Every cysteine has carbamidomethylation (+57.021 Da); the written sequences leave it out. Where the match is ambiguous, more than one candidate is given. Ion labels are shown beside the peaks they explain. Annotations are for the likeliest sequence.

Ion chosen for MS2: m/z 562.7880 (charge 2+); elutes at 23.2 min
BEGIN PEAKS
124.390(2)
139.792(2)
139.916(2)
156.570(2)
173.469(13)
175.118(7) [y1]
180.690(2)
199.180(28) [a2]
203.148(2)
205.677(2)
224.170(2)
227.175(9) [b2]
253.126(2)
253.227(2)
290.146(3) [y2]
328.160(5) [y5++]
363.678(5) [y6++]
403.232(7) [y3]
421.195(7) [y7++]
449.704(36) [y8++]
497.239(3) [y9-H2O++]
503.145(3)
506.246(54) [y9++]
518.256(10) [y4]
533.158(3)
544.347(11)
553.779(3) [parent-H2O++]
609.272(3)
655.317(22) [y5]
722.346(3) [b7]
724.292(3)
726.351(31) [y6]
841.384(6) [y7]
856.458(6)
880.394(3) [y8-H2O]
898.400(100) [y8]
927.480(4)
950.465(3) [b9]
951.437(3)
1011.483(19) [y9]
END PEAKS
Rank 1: ILGDAHDLDR (secure)
PTMs: none
Bonds covered: 9 of 9
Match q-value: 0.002
Measured neutral mass: 1123.561 Da
Peptide ends: one end was not made by the enzyme
Order taken from the database: none

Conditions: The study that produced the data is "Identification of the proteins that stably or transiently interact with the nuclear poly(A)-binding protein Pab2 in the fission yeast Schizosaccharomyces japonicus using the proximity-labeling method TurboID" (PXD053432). Material from Schizosaccharomyces japonicus was analysed. Experimental condition: material: vegetative cells; genotype: Pab2-TurboID fusion; treatment: bait: Pab2-TurboID proximity labeling; extract: streptavidin enrichment of biotinylated proteins. The protease used was trypsin. Setup: Orbitrap Fusion, HCD.